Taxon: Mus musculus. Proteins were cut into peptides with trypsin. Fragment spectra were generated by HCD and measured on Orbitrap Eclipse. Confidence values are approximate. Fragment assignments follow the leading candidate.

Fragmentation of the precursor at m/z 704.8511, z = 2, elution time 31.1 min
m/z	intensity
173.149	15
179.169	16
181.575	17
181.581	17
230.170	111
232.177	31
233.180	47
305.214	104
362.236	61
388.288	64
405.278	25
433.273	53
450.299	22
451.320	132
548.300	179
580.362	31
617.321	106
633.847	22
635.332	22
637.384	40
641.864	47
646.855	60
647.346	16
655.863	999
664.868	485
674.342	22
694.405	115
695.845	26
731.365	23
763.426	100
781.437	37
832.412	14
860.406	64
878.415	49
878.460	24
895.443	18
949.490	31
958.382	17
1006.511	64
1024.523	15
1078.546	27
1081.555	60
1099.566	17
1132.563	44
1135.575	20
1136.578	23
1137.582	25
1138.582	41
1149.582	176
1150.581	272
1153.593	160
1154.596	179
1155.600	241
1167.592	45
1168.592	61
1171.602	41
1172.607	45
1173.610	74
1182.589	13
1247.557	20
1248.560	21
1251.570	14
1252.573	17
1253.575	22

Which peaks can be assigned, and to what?
451.320 → y(1) +K(+304.21)
580.362 → y(2) +E
637.384 → y(3) +G
694.405 → y(4) +G
362.236 → b(1) +(+304.21)-G
433.273 → b(2) +A
548.300 → b(3) +D
958.382 → b(7)
763.426 → y(5)-H3PO4
878.460 → y(6)-H3PO4
949.490 → y(7)-H3PO4
617.321 → b(4)-H3PO4
674.342 → b(5)-H3PO4
731.365 → b(6)-H3PO4
860.406 → b(7)-H3PO4
405.278 → a(2)
655.863 → parent-H3PO4(2+)
695.845 → parent-H2O(2+)
305.214 → intact tag

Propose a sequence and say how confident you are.
(+304.21)-GADS(+79.97)GGEK(+304.21)
Probability correct: 99%

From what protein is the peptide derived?
Protein PBDC1 (Pbdc1, Q9D0B6), residues 181 to 188.

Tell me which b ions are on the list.
b1, b2, b3 and b7.

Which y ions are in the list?
y1, y2, y3 and y4.